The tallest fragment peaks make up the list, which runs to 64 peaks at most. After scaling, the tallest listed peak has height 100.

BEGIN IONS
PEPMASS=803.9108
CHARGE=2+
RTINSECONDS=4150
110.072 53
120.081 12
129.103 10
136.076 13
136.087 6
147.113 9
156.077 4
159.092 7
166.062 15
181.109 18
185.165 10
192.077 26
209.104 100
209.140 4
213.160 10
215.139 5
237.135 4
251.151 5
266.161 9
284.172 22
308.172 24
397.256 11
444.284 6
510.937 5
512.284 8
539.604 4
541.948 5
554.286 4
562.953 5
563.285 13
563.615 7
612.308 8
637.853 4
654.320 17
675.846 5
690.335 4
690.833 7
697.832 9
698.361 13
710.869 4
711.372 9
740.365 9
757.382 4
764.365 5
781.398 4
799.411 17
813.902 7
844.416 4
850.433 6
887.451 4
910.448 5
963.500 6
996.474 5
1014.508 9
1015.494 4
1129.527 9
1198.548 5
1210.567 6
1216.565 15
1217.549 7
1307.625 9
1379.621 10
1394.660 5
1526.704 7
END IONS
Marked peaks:
147.11: y(1) +K
444.28: y(4) +PSL
850.43: y(7) +D[Carbamidomethyl]SF
963.50: y(8) +L
1210.57: y(10) +SC[Carbamidomethyl]
1307.63: y(11) +P
654.32: y(11)(2+)
1394.66: y(12) +S
697.83: y(12)(2+)
213.16: b(2) +VL
757.38: b(7)
129.10: y(1)-18
185.17: a(2)
120.08: imm F
Best hit: VLSPSC[Carbamidomethyl]LD[Carbamidomethyl]SFPSLK - fair
Precursor neutral mass: 1605.807 Da

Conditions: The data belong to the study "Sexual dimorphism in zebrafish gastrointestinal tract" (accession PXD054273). Source species: Danio rerio. Experimental condition: material: gastrointestinal tract. Protease used: trypsin. Mass spectrometer Q Exactive HF, fragmentation HCD.